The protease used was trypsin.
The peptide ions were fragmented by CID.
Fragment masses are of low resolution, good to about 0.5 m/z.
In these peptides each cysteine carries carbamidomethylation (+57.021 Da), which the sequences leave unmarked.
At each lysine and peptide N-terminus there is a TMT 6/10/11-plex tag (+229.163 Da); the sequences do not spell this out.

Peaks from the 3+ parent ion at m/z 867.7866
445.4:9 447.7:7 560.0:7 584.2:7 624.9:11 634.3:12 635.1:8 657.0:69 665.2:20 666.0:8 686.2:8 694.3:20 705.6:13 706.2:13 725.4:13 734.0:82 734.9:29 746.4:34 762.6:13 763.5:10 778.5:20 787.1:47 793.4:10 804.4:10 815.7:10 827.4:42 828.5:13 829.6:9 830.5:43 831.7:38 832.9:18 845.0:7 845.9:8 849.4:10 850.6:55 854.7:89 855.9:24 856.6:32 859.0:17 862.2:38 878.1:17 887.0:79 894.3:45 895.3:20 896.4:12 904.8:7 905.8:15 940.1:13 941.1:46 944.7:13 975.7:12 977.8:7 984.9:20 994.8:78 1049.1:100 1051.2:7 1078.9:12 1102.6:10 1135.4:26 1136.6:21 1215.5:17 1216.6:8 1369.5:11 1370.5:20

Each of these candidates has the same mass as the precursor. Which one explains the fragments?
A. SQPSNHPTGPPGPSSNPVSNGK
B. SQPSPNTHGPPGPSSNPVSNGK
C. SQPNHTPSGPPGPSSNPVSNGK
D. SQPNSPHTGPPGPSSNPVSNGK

Pick C, SQPNHTPSGPPGPSSNPVSNGK. Matched ions (b and y): 16 for A, 16 for B, 20 for C and 16 for D.

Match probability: 99%
Peaks accounted for: 634.3 (y4) | 830.5 (y6) | 944.7 (y7) | 560.0 (y9++) | 1215.5 (y10) | 734.0 (y13++) | 854.7 (y16++) | 904.8 (y17++) | 1078.9 (y20++) | 793.4 (b5) | 894.3 (b6) | 447.7 (b6++) | 1135.4 (b9) | 665.2 (b11++) | 694.3 (b12++) | 984.9 (b18++) | 762.6 (y14++ or y21+++) | 895.3 (b6 isotope) | 1216.6 (y10 isotope)